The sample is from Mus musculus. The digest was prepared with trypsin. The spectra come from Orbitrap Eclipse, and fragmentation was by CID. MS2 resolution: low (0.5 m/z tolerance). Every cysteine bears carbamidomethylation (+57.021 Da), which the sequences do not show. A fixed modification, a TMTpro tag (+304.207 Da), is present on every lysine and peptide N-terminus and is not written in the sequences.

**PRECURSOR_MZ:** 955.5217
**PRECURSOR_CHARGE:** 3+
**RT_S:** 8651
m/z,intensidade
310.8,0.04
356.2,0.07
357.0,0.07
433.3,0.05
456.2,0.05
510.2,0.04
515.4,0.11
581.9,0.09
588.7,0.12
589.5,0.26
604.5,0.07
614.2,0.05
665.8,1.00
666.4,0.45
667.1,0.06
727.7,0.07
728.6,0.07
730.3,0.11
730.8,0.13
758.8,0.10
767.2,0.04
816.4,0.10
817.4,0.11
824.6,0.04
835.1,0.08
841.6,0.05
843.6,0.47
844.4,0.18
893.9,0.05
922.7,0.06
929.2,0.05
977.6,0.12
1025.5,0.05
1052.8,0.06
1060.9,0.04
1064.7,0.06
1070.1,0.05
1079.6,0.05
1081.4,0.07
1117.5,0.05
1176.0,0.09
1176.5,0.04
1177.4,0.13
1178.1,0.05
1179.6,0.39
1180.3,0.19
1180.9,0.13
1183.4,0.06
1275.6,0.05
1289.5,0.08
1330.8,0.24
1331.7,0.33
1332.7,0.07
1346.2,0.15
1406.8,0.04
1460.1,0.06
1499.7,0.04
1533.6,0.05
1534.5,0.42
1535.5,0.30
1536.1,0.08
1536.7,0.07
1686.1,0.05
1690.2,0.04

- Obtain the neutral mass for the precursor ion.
  First m/z − 1.00728, then × 3: 2863.543 Da.

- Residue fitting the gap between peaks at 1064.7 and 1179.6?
  The two peaks differ by 114.9; this matches aspartate (D), residue mass 115.0.

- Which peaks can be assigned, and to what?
  - 515.4: y4
- 588.7: y11 2+
- 614.2: y5
- 665.8: y13 2+
- 730.8: y14 2+
- 758.8: b12-H2O 2+
- 816.4: b13 2+
- 817.4: b6
- 843.6: y16 2+
- 977.6: b17 2+ or b7
- 1064.7: b8
- 1079.6: y10
- 1081.4: y20 2+
- 1176.0: b21 2+
- 1179.6: b9
- 1289.5: b23 2+
- 1330.8: y13
- 1534.5: b12
- 1535.5: b12 M+1
- 1686.1: y16

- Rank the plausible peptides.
  LAGTGLCSDPEEPGPPAAIIVNLLR, 99%

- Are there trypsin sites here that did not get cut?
  No, none.